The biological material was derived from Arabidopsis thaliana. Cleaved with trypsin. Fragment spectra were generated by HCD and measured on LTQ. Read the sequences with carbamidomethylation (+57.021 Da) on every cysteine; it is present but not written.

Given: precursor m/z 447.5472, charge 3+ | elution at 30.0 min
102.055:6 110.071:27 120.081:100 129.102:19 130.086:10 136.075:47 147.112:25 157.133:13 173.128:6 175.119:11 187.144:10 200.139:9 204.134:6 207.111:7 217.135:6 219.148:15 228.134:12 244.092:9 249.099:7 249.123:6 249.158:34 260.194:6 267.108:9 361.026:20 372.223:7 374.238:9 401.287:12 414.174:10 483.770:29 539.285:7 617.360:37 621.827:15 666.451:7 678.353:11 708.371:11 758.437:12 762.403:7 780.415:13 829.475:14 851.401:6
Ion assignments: {"y1": 147.11, "y2": 204.13, "y7": 851.40, "y1-H2O": 129.10, "y1-NH3": 130.09, "immonium E": 102.06, "immonium H": 110.07, "immonium F": 120.08}
Sequences that fit:
1) FDQVFESFHGK [0.90]
Modifications: none
Theoretical neutral mass: 1339.6197 Da
Precursor mass error: +0.1 ppm